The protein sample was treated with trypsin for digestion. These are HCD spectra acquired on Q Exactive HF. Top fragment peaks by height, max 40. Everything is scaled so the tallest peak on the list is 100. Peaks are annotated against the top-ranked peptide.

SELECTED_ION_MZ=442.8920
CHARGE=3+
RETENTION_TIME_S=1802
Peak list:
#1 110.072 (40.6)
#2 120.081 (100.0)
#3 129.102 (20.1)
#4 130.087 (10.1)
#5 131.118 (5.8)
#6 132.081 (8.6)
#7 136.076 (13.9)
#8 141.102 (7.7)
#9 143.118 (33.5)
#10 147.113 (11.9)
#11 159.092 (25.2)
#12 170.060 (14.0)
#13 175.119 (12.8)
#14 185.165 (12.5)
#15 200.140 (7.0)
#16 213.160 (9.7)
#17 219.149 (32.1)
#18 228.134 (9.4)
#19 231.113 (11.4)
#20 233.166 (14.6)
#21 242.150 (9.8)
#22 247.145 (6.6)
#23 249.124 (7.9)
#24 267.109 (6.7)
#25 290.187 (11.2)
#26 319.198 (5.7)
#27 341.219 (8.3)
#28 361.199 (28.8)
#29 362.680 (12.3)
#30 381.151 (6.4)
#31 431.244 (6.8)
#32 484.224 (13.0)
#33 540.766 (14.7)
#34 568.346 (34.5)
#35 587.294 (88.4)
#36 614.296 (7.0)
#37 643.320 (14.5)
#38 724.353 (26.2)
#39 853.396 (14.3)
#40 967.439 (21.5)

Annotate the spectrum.
y1 +R 175.119; y2 +W 361.199; y4 +PE 587.294; y5 +H 724.353; y5(2+) 362.680; y6 +E 853.396; y7 +N 967.439; y7(2+) 484.224; y8(2+) +L 540.766; y9(2+) +F 614.296; b2 +VF 247.145; a2 219.149; internal LN-28 200.140; internal LN 228.134; internal EH 267.109; internal NEH 381.151; imm H 110.072; imm F 120.081; imm W 159.092

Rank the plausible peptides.
#1 VFLNEHPEWR 99%